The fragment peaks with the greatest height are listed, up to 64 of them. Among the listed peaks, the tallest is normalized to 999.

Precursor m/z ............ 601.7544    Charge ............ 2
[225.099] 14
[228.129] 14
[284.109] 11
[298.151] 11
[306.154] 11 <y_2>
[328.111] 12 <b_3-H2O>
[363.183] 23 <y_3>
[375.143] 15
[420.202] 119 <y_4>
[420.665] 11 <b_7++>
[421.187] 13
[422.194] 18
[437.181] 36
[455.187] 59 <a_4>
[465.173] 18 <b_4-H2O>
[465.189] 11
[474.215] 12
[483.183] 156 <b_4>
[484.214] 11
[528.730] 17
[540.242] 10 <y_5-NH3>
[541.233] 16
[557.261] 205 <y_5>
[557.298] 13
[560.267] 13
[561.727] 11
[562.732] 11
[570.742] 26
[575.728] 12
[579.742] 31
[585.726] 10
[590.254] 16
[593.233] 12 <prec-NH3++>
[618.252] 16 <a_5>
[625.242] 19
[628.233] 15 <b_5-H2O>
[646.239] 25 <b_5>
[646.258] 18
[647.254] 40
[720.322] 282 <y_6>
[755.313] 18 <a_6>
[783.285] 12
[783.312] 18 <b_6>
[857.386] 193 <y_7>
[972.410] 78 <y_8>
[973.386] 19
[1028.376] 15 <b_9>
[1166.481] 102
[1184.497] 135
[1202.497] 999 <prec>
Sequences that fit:
1. (+27.99)-TTDHYHGGMR (prob. 85%)
Modified residues: formylation on the N-terminus
Molecular formula: C49H71N17O17S
Theoretical neutral mass: 1201.4935 Da
Bonds covered: 8 of 9
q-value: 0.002
Order taken from the database: T1-T2

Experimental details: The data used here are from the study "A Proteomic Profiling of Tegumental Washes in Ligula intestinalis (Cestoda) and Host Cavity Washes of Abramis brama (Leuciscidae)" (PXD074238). Sample conditions: extract: PBS wash with protease inhibitors. enzyme=trypsin. Analysis was carried out on timsTOF Pro.